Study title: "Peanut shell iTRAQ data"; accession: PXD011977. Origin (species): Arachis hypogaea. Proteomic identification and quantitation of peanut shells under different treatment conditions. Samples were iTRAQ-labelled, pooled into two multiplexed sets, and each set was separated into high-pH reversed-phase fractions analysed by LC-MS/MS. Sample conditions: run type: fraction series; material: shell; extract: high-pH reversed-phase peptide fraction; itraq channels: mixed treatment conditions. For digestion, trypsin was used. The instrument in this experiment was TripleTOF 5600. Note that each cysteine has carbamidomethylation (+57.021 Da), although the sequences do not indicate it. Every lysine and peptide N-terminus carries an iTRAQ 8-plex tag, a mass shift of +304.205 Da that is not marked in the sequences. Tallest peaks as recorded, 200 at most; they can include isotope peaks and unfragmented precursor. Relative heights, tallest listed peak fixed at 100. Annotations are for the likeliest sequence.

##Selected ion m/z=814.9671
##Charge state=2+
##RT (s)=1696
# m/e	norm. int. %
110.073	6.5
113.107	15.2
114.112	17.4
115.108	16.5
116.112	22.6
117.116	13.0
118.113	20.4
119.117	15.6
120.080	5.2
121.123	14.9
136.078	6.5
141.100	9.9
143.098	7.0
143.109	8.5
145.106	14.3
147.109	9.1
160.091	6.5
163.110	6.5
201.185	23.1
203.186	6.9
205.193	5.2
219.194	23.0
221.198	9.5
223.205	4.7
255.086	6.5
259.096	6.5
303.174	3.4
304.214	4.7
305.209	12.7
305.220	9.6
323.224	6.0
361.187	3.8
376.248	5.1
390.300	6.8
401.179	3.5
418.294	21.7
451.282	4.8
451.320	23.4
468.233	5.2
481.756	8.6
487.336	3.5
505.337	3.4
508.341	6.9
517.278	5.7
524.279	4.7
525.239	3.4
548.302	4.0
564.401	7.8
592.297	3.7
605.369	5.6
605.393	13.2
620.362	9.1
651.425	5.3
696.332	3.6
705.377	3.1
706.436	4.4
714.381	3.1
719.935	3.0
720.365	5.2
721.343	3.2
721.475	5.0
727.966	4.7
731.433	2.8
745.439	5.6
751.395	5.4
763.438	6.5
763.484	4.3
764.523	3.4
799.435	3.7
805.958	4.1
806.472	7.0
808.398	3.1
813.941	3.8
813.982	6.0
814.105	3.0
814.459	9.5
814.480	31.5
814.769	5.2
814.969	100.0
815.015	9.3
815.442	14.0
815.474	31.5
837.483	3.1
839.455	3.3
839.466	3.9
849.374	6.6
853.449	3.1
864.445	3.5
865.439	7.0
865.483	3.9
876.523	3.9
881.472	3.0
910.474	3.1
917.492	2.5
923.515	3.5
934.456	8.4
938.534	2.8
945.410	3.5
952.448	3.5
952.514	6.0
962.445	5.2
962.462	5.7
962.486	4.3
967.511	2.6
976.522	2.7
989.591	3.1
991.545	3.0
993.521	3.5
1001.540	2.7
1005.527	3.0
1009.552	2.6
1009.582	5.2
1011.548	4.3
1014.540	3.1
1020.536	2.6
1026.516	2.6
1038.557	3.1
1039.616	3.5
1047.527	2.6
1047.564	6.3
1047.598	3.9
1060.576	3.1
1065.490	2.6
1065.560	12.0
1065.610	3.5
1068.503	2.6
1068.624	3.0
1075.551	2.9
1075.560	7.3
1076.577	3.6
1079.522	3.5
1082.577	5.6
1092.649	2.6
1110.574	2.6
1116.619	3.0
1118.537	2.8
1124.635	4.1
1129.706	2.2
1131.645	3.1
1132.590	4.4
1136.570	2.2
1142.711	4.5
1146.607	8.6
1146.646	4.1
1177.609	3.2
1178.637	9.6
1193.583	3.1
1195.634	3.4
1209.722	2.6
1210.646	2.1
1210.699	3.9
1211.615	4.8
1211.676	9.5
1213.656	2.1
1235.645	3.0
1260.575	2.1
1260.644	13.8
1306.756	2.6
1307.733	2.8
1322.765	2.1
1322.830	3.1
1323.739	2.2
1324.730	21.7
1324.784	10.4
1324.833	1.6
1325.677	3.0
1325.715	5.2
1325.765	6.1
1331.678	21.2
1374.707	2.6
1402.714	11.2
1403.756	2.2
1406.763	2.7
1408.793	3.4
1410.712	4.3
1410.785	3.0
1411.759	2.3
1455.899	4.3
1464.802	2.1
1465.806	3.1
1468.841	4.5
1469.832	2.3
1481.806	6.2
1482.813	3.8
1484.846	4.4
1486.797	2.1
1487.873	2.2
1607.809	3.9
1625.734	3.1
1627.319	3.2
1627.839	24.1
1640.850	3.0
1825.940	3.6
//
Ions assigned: 451.320 = y1 | 116.112 = tag reporter | 418.294 = b1 | 118.113 = tag reporter | 114.112 = tag reporter | 115.108 = tag reporter | 119.117 = tag reporter | 113.107 = tag reporter | 121.123 = tag reporter | 117.116 = tag reporter | 1065.560 = b7 | 1178.637 = b8 | 1211.676 = y8 | 620.362 = b3 | 934.456 = b6-18 | 564.401 = y2 | 865.439 = b5 | 806.472 = precursor-17^2 | 390.300 = a1 | 1047.564 = b7-18 | 751.395 = b4 | 1009.582 = y6 | 805.958 = precursor-18^2 | 1124.635 = y7 | 505.337 = b2 | 764.523 = y4
Top hit: ISDMNSLLK
Assignment confidence: confident, 99%
Modifications: only the fixed ones | Calculated monoisotopic mass: 1627.9429 Da | Precursor error: -14.2 ppm | Share of listed intensity explained: 22% | Bonds covered: 7 of 8 | Precursor neutral mass: 1627.920 Da | Residues whose order the peaks leave open: S6-L7